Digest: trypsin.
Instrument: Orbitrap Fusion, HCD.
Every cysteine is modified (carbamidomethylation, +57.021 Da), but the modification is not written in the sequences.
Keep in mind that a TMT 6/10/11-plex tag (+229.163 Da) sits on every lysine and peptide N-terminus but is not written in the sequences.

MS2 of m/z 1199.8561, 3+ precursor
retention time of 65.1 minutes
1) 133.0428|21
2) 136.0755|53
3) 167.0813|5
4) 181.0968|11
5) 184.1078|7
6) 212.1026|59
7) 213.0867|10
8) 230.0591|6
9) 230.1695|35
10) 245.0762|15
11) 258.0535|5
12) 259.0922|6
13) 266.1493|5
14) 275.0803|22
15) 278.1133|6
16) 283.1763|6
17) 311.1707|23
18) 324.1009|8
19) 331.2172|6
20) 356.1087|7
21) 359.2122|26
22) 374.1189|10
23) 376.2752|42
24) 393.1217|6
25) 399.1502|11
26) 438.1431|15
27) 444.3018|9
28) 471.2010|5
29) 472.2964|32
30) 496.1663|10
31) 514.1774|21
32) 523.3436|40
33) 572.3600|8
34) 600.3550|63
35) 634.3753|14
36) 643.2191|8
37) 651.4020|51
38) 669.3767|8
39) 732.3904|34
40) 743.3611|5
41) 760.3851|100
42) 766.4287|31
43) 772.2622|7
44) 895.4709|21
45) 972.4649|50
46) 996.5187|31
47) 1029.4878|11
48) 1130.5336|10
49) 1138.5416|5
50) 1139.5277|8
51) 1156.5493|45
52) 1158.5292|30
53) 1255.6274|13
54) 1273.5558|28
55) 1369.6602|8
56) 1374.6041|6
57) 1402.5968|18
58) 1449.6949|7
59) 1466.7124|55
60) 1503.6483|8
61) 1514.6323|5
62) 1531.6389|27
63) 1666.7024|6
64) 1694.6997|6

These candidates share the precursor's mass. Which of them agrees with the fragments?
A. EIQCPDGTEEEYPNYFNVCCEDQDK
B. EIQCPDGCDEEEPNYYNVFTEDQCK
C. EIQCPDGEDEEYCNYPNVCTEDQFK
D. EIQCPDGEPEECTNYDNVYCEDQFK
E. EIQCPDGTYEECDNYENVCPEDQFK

Option: C; peptide: EIQCPDGEDEEYCNYPNVCTEDQFK.

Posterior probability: 99%
Assigned peaks:
ion	m/z
y1	376.2752
y2	523.3436
y3	651.4020
y4	766.4287
y5	895.4709
y6	996.5187
y7	1156.5493
y8	1255.6274
y9	1369.6602
y10	1466.7124
b1	359.2122
b2	472.2964
b3	600.3550
b4	760.3851
b6	972.4649
b7	1029.4878
b8	1158.5292
b9	1273.5558
b10	1402.5968
b11	1531.6389
b12	1694.6997
y3-NH3	634.3753
y7-H2O	1138.5416
y7-NH3	1139.5277
y10-NH3	1449.6949
b4-NH3	743.3611
a1	331.2172
a2	444.3018
a3	572.3600
a4	732.3904
a8	1130.5336
a10	1374.6041
a11	1503.6483
a12	1666.7024
int(PN-CO)	184.1078
int(PN)	212.1026
int(PD)	213.0867
int(ED)	245.0762
int(EE)	259.0922
int(CN)	275.0803
int(NY)	278.1133
int(PNV)	311.1707
int(YC)	324.1009
int(EDE-H2O)	356.1087
int(EDE)	374.1189
int(PDGE)	399.1502
int(YCN)	438.1431
int(PNVC)	471.2010
int(PDGED)	514.1774
int(PDGEDE)	643.2191
Imm-C(cam)	133.0428
Imm-Y	136.0755
tag ion	230.1695